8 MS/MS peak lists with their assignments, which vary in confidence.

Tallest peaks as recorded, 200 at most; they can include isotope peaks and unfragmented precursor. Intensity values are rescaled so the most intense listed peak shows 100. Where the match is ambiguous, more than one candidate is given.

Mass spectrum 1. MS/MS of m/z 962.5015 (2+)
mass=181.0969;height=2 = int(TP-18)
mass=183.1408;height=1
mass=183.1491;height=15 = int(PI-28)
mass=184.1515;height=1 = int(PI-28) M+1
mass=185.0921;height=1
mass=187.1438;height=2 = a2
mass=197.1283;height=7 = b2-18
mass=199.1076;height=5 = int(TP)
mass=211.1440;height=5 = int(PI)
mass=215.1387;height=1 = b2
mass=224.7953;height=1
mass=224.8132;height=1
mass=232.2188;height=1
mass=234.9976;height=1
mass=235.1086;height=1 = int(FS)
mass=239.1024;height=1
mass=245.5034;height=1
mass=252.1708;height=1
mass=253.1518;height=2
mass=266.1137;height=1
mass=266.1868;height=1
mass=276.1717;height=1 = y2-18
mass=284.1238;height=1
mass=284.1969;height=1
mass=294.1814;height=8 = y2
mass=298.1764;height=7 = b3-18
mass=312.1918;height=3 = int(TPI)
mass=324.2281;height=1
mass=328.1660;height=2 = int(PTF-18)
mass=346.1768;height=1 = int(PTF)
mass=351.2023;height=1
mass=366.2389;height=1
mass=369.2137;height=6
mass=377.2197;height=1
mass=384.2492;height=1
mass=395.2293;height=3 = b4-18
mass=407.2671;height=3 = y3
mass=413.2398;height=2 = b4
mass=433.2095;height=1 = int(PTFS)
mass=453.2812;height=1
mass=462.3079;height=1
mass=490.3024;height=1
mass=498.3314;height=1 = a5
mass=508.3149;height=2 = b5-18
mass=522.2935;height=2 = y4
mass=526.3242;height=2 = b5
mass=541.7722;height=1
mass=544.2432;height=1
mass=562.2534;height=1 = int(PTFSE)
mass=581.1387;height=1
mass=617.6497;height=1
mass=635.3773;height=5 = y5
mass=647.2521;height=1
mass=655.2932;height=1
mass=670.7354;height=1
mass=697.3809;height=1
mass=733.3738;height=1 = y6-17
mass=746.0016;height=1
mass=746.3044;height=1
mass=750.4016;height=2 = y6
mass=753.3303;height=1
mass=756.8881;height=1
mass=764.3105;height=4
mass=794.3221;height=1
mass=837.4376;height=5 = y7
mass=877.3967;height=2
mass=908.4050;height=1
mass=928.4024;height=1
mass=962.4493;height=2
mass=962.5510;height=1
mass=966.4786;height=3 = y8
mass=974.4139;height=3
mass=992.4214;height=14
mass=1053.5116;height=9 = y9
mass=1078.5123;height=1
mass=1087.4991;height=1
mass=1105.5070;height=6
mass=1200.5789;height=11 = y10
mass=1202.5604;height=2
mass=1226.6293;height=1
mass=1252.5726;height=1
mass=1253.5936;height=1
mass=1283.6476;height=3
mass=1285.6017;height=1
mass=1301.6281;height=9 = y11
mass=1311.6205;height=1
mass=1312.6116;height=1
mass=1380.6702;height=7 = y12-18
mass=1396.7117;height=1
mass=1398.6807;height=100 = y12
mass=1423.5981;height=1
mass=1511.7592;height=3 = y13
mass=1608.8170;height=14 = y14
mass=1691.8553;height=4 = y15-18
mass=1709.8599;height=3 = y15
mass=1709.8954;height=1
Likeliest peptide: LTTPIPTFSESDLDIFK
Match probability: 99%
Competing matches: none
Modifications: none; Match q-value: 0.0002

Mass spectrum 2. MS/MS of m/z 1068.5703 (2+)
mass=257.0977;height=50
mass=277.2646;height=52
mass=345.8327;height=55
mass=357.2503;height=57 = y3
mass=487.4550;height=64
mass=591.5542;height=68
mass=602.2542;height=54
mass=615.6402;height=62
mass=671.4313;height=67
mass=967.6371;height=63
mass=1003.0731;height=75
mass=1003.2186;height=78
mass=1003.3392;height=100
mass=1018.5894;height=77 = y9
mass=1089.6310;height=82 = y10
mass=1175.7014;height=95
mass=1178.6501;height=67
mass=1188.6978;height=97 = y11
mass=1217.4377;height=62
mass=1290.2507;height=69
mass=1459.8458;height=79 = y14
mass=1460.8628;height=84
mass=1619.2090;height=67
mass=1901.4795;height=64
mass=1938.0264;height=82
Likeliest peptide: GDYNNISALVAYIASNLPIK
Match probability: 90%
Competing matches: none
Modifications: none; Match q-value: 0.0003

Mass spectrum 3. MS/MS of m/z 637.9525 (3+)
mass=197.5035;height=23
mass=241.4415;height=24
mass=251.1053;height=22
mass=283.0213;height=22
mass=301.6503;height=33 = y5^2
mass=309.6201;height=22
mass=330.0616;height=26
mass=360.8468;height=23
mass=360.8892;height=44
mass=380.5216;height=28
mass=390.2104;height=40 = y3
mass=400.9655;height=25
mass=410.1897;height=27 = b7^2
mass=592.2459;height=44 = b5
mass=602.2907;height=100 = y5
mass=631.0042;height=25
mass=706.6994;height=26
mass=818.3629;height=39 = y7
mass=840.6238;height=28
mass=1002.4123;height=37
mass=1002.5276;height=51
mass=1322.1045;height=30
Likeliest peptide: HHTSELNSSTSEPDSQR
Match probability: 90%
Competing matches: none
Modifications: none; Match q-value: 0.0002

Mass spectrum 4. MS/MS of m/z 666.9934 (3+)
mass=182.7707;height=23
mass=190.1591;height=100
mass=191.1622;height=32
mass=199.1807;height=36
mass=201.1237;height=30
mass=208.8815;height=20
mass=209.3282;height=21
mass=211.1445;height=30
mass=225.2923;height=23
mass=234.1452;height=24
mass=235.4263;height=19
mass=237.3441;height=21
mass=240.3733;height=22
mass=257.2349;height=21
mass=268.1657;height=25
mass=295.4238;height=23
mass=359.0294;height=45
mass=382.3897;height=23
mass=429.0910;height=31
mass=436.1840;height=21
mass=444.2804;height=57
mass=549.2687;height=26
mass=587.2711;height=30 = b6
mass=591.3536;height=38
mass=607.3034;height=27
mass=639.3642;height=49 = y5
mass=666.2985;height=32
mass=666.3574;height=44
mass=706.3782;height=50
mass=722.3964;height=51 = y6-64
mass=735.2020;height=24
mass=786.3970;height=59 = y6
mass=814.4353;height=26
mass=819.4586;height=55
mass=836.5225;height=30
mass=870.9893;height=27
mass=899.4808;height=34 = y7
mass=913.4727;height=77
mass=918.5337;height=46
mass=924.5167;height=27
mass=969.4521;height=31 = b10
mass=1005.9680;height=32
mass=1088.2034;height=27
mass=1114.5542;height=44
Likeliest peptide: SPSSVEPVADMLM[+15.9949]GLFFR
Match probability: 90%
Competing matches: none
Modifications: oxidation on M13; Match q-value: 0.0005

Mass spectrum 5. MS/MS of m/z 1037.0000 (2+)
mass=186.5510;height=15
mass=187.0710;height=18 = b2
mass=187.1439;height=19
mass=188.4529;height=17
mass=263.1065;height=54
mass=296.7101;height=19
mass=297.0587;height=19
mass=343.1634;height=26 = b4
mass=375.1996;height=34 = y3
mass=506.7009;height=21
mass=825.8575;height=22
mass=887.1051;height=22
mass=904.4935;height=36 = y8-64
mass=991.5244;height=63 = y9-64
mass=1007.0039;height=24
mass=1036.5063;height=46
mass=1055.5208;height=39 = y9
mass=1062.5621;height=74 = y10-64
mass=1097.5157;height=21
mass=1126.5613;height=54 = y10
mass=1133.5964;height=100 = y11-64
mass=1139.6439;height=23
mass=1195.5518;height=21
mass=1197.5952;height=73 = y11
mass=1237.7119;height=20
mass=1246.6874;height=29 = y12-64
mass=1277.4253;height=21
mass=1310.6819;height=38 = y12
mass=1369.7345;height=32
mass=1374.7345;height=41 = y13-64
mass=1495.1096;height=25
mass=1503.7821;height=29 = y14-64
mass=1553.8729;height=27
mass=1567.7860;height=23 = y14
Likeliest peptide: DAVGYEQLAASGYM[+15.9949]LLAER
Match probability: 90%
Competing matches: none
Modifications: oxidation on M14; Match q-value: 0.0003

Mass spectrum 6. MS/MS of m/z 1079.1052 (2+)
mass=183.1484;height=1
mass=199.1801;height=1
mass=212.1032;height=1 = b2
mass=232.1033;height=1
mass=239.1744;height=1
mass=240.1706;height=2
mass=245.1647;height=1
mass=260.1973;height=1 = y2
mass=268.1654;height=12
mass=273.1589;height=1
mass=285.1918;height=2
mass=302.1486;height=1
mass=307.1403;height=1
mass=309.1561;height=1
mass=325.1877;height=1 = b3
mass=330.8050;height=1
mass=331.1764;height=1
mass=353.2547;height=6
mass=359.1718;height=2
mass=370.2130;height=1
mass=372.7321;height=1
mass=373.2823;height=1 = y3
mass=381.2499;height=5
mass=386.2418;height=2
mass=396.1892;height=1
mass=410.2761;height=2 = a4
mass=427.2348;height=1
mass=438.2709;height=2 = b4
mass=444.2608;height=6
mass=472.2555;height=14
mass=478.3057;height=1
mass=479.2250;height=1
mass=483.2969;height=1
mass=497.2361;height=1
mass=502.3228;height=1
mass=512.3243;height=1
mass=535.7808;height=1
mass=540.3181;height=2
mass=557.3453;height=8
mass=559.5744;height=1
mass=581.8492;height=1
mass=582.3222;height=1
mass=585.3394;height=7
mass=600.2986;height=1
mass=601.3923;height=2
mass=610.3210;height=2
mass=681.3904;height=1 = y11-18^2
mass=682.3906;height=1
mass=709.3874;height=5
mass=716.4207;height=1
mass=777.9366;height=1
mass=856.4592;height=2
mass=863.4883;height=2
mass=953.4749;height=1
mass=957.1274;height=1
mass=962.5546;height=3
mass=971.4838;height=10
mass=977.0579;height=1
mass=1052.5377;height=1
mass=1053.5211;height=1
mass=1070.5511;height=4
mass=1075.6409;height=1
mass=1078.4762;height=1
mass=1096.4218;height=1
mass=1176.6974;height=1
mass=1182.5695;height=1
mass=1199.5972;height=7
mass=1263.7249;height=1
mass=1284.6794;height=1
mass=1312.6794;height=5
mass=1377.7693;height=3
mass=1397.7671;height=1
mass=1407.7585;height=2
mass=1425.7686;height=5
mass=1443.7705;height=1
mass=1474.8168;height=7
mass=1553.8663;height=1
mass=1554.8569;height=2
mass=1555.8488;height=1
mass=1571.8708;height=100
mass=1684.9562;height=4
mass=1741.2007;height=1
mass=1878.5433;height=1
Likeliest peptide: NPILENPKINEHKEQIIK
Match probability: 60%
Competing matches: none of these 40%

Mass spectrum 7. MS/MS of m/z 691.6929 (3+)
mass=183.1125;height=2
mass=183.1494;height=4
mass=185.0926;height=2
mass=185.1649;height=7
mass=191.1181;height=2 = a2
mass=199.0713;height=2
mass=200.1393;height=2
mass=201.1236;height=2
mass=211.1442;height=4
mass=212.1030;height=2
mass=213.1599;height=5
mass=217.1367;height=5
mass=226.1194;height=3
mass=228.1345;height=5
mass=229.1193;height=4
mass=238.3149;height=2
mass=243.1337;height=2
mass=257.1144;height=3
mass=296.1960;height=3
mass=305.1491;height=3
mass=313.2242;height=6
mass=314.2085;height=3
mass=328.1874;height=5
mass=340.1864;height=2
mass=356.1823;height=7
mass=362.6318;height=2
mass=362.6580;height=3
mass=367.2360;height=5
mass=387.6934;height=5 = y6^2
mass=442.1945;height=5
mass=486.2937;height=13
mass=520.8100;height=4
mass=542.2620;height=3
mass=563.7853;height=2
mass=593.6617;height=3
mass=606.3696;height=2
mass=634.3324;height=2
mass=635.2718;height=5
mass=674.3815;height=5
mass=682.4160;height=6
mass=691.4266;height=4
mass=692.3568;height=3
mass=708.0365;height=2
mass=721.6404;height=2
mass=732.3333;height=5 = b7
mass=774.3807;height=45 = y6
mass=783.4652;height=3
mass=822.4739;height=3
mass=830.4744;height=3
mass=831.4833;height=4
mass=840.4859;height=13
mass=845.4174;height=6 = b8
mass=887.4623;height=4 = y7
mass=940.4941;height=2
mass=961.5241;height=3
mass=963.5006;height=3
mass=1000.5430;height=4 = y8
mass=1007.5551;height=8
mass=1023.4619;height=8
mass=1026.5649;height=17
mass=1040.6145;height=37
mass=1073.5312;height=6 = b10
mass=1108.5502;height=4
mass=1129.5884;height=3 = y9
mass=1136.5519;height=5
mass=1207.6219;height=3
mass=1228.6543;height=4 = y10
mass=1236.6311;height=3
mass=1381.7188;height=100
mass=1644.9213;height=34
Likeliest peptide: AFNGDQVIVELLPQSEWK
Match probability: 90%
Competing matches: none
Modifications: none; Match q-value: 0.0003

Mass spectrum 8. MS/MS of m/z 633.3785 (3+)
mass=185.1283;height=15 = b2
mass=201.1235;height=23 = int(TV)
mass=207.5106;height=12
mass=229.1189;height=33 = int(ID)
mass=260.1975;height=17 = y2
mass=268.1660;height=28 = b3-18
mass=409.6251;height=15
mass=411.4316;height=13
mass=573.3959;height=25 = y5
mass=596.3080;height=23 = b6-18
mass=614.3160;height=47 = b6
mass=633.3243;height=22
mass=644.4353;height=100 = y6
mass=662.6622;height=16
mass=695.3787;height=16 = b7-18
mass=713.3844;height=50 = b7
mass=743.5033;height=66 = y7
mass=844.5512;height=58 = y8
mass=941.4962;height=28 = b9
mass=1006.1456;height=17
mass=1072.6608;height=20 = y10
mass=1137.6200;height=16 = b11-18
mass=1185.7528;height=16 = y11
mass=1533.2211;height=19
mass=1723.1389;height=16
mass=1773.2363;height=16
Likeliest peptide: ALTEQAVIDLTVATLVLK
Match probability: 99%
Competing matches: none
Modifications: none; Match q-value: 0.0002

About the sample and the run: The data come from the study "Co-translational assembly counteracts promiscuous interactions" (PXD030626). The sample originates from Saccharomyces cerevisiae. The enzyme used for digestion was trypsin. Tandem mass spectra were obtained on Orbitrap Fusion Lumos. These are deconvoluted peaks, so an ion of higher charge, the precursor included, can appear at its 1+ m/z.